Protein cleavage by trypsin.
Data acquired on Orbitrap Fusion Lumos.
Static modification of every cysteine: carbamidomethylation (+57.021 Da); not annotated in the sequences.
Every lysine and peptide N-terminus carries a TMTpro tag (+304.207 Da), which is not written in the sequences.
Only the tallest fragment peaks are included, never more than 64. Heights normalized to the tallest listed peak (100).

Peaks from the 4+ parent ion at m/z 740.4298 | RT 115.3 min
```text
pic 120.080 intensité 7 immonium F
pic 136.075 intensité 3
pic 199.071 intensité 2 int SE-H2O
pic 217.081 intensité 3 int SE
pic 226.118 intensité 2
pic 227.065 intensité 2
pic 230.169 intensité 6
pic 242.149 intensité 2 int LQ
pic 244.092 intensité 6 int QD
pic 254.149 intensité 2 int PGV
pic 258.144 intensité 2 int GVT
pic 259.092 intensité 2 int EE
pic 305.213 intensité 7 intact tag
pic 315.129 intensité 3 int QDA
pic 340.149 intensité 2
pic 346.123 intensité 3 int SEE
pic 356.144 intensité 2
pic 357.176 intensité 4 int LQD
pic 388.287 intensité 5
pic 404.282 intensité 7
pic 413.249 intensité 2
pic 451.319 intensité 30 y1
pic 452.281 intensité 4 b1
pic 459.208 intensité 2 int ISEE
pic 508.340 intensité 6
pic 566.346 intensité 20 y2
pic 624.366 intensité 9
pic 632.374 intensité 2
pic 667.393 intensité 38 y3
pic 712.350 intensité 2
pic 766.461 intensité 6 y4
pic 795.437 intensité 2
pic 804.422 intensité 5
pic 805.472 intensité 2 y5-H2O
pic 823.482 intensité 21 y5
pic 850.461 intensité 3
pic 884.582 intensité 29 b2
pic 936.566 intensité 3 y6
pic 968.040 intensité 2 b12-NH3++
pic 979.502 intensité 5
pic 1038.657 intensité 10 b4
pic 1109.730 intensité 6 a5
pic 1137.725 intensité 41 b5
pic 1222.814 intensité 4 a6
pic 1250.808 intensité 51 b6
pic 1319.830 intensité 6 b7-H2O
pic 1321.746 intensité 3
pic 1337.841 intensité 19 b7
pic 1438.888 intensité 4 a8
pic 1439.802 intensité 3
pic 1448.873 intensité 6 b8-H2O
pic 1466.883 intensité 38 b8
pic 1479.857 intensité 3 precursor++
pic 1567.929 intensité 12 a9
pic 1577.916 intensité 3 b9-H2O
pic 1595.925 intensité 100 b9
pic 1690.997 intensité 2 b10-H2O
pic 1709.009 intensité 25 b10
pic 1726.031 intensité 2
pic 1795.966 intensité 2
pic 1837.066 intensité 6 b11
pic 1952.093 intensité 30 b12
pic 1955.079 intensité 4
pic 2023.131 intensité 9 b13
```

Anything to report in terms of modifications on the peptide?
No reportable modification.

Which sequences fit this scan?
1. FKPGVISEELQDALGVTDK (0.99)

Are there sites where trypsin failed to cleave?
Zero missed sites.